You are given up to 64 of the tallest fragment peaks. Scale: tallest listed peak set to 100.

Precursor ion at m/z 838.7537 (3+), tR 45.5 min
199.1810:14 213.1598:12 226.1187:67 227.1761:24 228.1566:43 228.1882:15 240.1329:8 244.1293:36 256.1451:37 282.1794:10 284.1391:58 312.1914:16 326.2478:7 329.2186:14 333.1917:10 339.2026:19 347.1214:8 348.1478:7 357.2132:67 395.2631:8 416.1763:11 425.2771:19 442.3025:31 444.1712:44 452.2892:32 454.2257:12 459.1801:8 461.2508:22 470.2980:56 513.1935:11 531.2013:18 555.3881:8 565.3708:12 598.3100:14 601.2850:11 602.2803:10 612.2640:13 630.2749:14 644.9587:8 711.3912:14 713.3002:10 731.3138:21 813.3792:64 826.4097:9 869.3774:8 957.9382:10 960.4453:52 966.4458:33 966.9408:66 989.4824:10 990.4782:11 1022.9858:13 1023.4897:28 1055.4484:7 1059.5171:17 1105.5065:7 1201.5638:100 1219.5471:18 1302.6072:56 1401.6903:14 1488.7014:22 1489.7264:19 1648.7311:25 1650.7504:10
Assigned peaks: internal LL-CO at 199.1810; internal VL at 213.1598; b3-H2O at 226.1187; internal LL at 227.1761; b3 at 244.1293; internal PW-CO at 256.1451; internal PW at 284.1391; a4 at 329.2186; y2 at 333.1917; b4-H2O at 339.2026; b4 at 357.2132; a5 at 442.3025; internal PWC[+57.0215] at 444.1712; b5-H2O at 452.2892; y4 at 461.2508; b5 at 470.2980; internal PWC[+57.0215]S at 531.2013; b6-H2O at 565.3708; y5 at 598.3100; y10++ at 601.2850; internal PWC[+57.0215]SV at 630.2749; y6 at 711.3912; internal PWC[+57.0215]SVT at 731.3138; y16++ at 966.4458; y16++ iso1 at 966.9408; y8 at 989.4824; y8 iso1 at 990.4782; y17++ at 1022.9858; y17++ iso1 at 1023.4897; y10 at 1201.5638; y11 at 1302.6072; y12 at 1401.6903; y13 at 1488.7014; y14 at 1648.7311
Candidate sequences:
* GSVLLIPWC[+57.0215]SVTPDYDLHGAWK (confident)
Modified residues: carbamidomethylation on C9; Chemical formula: C117H172N28O32S; Theoretical neutral mass: 2513.2413 Da; Precursor mass error: -0.8 ppm; Source protein: Fibronectin type-II domain-containing protein (LOC100070087, A0A3Q2HNU3); Location: 107-128; Organism: Equus caballus; Precursor neutral mass: 2513.239 Da; Peptide ends: one end was not made by the enzyme

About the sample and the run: The biological source of the sample is Equus caballus. Sample conditions: material: seminal plasma. Cleavage enzyme: trypsin. MS/MS on Q Exactive HF, fragmentation by HCD.